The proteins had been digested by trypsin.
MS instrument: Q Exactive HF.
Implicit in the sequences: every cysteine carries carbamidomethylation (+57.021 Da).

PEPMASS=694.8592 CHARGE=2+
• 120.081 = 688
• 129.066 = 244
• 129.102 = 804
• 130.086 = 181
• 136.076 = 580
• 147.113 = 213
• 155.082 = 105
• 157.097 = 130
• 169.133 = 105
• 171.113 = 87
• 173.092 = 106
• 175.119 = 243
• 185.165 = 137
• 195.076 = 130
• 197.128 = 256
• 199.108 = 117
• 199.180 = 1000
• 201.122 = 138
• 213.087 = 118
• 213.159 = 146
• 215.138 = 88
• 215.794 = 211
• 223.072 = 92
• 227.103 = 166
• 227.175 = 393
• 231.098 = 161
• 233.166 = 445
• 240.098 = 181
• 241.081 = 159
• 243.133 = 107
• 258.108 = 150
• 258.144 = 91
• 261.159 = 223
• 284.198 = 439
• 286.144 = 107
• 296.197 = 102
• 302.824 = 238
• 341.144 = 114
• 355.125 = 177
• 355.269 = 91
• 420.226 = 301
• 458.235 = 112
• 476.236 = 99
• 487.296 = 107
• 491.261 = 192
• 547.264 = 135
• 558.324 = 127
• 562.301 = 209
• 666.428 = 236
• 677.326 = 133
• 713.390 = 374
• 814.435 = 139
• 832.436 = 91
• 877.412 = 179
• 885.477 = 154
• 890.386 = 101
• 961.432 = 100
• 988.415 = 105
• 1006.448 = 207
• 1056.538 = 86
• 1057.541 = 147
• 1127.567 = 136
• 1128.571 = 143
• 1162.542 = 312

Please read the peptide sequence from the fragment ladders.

A precursor at m/z 694.8592 with charge 2+ means a neutral mass of 1387.704 Da.

y series read C-terminus first; origin at water plus a proton (19.018):
y1 147.113: +128.095 = K
y3 420.226: +273.113 = possibly C(+57.02) + L/I, or S + W (order not shown)
y4 491.261: +71.035 = A
y5 562.301: +71.040 = A
y6 677.326: +115.025 = D
y8 877.412: +200.086 = possibly A + E (order not shown)
y9 1006.448: +129.036 = E
y? 1162.542: +156.094 = possibly R, or G + V (order not shown)
Step from the final y ion to the whole peptide (MH+): 226.17 = a gap consistent with L/I + L/I

From a start of one proton (1.007), the b ions read from the N-terminal end:
b2 227.175: +226.168 = a gap consistent with L/I + L/I
b3 284.198: +57.023 = G

From b 284.198, y 1006.448 and the neutral mass: 99.07 = V

What the steps support is <gap 226.168>GVE<gap 200.086>DAA<gap 273.113>K; they leave the rest open.

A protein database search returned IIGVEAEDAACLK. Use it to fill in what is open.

226.168: II, 226.168 by calculation
200.086: AE, 200.080 by calculation
273.113: C[Carbamidomethyl]L, 273.115 by calculation
Its calculated mass is 1387.702 Da, and the precursor gives 1387.704.

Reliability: very strong
Labelled peaks: a_2 = 199.180 | y_1-H2O = 129.102 | b_3 = 284.198 | b_2 = 227.175 | y_11 = 1162.542 | y_3 = 420.226 | y_1 = 147.113 | y_5 = 562.301 | y_9 = 1006.448 | y_4 = 491.261 | y_1-NH3 = 130.086 | y_8 = 877.412 | DAA internal = 258.108 | y_6 = 677.326